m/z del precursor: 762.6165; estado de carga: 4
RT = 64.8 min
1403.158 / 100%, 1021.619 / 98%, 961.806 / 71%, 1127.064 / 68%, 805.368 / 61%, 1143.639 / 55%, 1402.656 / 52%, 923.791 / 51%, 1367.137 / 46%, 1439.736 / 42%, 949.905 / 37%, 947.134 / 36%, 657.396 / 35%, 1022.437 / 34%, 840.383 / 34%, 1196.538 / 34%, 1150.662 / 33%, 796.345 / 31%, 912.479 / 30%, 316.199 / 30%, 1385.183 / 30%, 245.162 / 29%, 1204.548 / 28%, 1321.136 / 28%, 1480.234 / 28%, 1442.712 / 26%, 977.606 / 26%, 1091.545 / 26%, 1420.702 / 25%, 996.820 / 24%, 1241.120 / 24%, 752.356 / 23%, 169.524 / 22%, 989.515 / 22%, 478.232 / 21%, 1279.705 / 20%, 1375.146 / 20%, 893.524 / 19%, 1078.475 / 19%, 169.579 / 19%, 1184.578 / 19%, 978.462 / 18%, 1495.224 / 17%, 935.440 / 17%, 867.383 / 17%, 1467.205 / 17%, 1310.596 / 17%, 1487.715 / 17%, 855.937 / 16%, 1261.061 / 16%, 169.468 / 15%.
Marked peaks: 1022.437: y17^2, 1204.548: y20^2, 1375.146: y23^2, 796.345: z6, 867.383: z7, 805.368: z14^2, 949.905: z16^2, 1078.475: z18^2, 1196.538: z20^2, 1261.061: z21^2, 1310.596: z22^2, 1367.137: z23^2, 1402.656: z24^2, 935.440: z24^3, 245.162: c2, 316.199: c3, 657.396: c6, 893.524: c8, 1021.619: c9, 1150.662: c10, 1279.705: c11, 1439.736: c12, 855.937: c14^2, 912.479: c15^2, 989.515: c17^2, 1091.545: c19^2, 1127.064: c20^2, 1184.578: c21^2, 1241.120: c22^2, 1321.136: c23^2, 1385.183: c24^2, 923.791: c24^3, 961.806: c25^3, 1403.158: z24^2 13C
Proposed sequence: VQALVEHVKEEC(cam)DRLGPGM(ox)ADIC(cam)KNY
Match probability: 0.99
Modified residues: carbamidomethylation on C12, oxidation on M19 and carbamidomethylation on C23 | Monoisotopic mass: 3046.4311 Da | Precursor mass error: +1.9 ppm | Cleavages seen: 20 of 25 | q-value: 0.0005 | Protein: Prosaposin (PSAP, P07602) | Order not shown by the fragments: V1-Q2, H7-V8, D13-R14, G16-P17, G18-M19

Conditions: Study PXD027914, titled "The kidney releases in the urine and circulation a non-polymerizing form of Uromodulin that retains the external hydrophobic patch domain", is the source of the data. Organism of origin: Homo sapiens. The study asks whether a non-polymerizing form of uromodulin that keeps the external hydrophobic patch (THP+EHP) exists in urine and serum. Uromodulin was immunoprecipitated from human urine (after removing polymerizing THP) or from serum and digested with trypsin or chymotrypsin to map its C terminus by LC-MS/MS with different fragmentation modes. Sample conditions: method: Orbitrap Fusion Lumos, chymotrypsin digest, EThcD. Cleavage enzyme: chymotrypsin. Fragmentation method: EThcD.